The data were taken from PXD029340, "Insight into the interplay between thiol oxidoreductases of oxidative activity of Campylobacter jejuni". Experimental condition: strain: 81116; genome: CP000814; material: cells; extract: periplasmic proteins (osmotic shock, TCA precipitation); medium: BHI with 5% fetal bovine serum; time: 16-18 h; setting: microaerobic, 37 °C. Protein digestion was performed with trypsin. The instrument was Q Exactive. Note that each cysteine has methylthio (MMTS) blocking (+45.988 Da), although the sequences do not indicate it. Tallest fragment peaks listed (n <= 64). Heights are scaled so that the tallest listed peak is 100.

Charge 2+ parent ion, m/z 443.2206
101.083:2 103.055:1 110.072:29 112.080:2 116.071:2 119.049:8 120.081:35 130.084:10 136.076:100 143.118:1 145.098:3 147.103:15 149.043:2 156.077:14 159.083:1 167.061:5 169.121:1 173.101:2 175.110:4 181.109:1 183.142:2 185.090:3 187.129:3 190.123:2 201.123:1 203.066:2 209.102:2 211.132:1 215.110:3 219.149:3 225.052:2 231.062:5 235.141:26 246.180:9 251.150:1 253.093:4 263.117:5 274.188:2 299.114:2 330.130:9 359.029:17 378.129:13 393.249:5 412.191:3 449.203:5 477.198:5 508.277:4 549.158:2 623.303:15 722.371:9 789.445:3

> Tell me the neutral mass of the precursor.
Evaluating 2 × (m/z − 1.00728) gives 884.427 Da.

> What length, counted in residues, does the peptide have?
7 residues in total.

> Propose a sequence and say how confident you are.
YVDDFVK
Conf.: almost certain

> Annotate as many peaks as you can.
- 120.08: imm. F
- 130.08: y1-17
- 136.08: imm. Y
- 203.07: int. DD-28
- 231.06: int. DD
- 235.14: a2
- 246.18: y2
- 330.13: int. VDD
- 378.13: int. DDF
- 393.25: y3
- 477.20: int. VDDF
- 508.28: y4
- 623.30: y5
- 722.37: y6

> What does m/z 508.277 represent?
The ion observed at m/z 508.277 is y4. It represents the last 4 residues (DFVK), charge 1+.

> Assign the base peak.
The signal at m/z 136.076 corresponds to imm. Y, namely the immonium ion of tyrosine.